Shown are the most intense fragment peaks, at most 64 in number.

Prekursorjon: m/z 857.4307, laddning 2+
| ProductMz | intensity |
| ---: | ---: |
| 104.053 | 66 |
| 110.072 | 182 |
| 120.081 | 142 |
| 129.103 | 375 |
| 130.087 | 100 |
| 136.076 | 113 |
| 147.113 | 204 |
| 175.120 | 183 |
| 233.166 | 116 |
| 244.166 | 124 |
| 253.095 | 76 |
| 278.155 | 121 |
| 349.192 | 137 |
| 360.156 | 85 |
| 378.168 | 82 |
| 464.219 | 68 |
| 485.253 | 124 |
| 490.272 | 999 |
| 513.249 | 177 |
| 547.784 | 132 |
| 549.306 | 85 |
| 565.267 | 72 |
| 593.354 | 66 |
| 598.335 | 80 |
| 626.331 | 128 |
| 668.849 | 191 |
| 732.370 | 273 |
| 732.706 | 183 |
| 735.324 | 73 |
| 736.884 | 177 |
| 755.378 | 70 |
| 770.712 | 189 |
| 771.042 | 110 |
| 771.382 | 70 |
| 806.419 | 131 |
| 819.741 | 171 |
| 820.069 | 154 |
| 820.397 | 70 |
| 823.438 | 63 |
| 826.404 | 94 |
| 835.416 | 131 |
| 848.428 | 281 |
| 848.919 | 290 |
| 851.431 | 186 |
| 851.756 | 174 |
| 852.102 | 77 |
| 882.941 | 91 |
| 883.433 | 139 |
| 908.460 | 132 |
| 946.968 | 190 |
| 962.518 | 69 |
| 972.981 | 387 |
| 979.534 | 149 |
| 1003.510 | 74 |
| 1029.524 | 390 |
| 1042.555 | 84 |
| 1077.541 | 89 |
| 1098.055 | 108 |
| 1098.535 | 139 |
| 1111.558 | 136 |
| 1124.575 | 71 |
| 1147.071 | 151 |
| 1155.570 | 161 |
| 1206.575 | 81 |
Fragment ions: 120.081 is imm F, 136.076 is imm Y, 175.120 is y1, 360.156 is b3-H2O, 378.168 is b3, 490.272 is y8^2, 547.784 is y9^2, 593.354 is y4, 668.849 is y11^2, 735.324 is b6, 806.419 is y6-NH3, 823.438 is y6, 848.428 is precursor-H2O^2, 848.919 is precursor-NH3^2, 962.518 is y8-NH3, 979.534 is y8, 1077.541 is y9-NH3, 1206.575 is y10-NH3
Candidates:
#1 FTELEDGVTEYVRR (90%)
Modified residues: none | Formula: C75H116N20O26 | Monoisotopic mass: 1712.8370 Da | Mass error: +5.8 ppm | Explained intensity: 33% | Bond coverage: 6 of 13 | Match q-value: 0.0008 | Source protein: ADP-L-glycero-D-manno-heptose-6-epimerase (hldD, Q72ET7) | Protein's organism: Nitratidesulfovibrio vulgaris

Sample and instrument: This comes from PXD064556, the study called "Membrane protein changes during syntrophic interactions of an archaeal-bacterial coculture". Species in the dataset: Nitratidesulfovibrio vulgaris str. Hildenborough and Methanococcus maripaludis S2. The sample: material: whole cells; medium: CCMA medium, anaerobic, 37 °C; time: stationary phase. Cleaved with trypsin. The instrument was Orbitrap Exploris 480, and the fragmentation method was HCD.